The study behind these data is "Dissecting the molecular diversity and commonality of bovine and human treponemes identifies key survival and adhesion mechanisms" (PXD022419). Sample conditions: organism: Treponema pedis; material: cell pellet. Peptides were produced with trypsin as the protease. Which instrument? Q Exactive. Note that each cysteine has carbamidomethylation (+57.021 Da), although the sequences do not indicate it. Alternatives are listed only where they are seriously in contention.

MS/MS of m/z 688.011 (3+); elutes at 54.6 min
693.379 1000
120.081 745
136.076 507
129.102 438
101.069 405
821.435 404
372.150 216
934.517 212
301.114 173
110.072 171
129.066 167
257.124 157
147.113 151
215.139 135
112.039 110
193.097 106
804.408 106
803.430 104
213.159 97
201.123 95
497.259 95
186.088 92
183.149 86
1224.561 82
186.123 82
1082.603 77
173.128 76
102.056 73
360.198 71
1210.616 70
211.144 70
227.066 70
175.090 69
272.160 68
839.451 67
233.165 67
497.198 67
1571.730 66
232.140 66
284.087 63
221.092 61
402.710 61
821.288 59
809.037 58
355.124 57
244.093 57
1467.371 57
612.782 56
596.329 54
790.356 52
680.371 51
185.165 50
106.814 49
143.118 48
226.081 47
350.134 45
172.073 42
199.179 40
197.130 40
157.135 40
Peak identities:
mz,ion
101.069,a2
102.056,immonium E
110.072,immonium H
120.081,immonium F
129.066,b2
136.076,immonium Y
186.088,GQ internal
193.097,GY-CO internal
197.130,PV internal
221.092,GY internal
232.140,y2
244.093,QD internal
257.124,b3
301.114,GQD internal
350.134,GYE internal
355.124,b4-NH3
360.198,y3
372.150,b4
402.710,y7-NH3++
497.259,y4
596.329,y5
693.379,y6
804.408,y7-NH3
821.435,y7
934.517,y8
1210.616,y10
1224.561,b11-NH3
Best match: AGQDIFGYEFIQPVHQGR
Reliability: 0.99
Not ruled out: -
Modifications: none
Formula: C94H136N26O27
Calculated mass: 2061.0068 Da
Cleavages seen: 11 of 17
Precursor neutral mass: 2061.011 Da